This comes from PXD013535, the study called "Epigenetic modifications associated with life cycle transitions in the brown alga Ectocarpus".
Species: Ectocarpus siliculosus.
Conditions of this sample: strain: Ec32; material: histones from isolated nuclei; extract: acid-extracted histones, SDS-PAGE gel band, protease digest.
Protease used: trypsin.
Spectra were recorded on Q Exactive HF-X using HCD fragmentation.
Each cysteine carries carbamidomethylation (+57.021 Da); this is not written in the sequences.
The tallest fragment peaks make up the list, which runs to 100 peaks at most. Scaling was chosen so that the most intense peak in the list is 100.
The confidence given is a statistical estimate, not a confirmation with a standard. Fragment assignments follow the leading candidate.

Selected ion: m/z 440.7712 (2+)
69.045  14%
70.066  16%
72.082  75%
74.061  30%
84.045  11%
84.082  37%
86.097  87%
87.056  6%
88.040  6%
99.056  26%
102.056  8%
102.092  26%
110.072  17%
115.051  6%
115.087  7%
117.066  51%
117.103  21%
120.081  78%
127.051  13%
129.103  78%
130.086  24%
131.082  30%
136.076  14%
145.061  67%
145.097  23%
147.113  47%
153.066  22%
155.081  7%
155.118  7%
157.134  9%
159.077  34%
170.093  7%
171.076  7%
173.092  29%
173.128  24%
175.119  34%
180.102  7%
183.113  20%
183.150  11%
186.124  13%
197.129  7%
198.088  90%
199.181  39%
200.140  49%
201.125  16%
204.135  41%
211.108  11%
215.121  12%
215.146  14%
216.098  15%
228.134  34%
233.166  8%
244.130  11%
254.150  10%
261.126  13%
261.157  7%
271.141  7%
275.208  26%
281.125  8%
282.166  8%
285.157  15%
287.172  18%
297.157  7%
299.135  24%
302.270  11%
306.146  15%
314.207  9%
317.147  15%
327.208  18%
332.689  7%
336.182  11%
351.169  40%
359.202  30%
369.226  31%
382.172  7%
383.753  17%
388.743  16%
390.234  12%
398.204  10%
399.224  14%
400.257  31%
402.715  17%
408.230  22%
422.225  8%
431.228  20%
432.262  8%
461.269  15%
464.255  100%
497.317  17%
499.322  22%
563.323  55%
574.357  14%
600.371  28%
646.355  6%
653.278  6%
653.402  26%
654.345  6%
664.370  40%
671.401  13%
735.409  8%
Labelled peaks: Imm-P at 70.066, Imm-V at 72.082, Imm-K-NH3 at 84.082, Imm-L/I at 86.097, a1 at 87.056, y1 at 175.119, a2 at 200.140, b2-NH3 at 211.108, b2 at 228.134, b3 at 285.157, y6^2+ at 327.208, y3 at 369.226, y7^2+ at 383.753, prec-NH3^2+ at 432.262, y4 at 497.317, y6 at 653.402
Proposed peptides:
  NLGVKPPR	0.98
Formula: C39H69N13O10; Theoretical neutral mass: 879.5290 Da; Mass error: -1.3 ppm; Explained intensity: 21%; Protein: Uncharacterized protein (Esi_0010_0010, D8LBW0); Protein positions: 231-238; Protein's organism: Ectocarpus siliculosus; Neutral mass: 879.528 Da; Order taken from the database: none
Likely also present: GSATVLM(ox)GK, charge 2, m/z 440.23; its peaks: b2 at 145.061, y1 at 147.113, y2 at 204.135, b3 at 216.098, b4 at 317.147, y3 at 351.169, y4 at 464.255, y5 at 563.323, y6 at 664.370, y7 at 735.409